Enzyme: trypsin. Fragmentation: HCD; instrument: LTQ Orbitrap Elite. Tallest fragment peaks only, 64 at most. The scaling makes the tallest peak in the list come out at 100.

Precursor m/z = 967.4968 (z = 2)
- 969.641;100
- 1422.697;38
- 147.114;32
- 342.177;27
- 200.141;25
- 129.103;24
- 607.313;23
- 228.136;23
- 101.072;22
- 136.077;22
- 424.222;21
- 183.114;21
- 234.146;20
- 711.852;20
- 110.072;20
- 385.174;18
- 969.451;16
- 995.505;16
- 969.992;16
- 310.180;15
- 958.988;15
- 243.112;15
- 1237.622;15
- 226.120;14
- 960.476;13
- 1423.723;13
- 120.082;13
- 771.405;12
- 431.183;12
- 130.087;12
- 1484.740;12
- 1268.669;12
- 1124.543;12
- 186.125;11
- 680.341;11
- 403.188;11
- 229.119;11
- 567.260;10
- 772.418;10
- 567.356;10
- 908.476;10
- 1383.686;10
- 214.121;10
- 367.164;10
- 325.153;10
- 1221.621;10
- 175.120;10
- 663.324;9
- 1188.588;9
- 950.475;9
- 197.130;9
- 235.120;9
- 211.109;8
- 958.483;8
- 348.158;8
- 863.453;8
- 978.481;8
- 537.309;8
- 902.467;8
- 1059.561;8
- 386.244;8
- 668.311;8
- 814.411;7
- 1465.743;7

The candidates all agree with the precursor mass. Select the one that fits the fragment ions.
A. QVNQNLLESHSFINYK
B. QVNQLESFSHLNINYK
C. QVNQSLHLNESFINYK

(A)

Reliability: secure, 99%
Peak annotations:
a1+ 101.072
Imm-H 110.072
Imm-F 120.082
y1-H2O+ 129.103
y1-NH3+ 130.087
Imm-Y 136.077
y1+ 147.114
a2+ 200.141
b2-NH3+ 211.109
b2+ 228.136
y2+ 310.180
b3-NH3+ 325.153
b3+ 342.177
y3+ 424.222
y4+ 537.309
b5-NH3+ 567.260
b6-NH3+ 680.341
y6+ 771.405
y7+ 908.476
precursor-H2O++ 958.483
precursor-NH3++ 958.988
y8-NH3+ 978.481
y8+ 995.505
y9+ 1124.543
y10+ 1237.622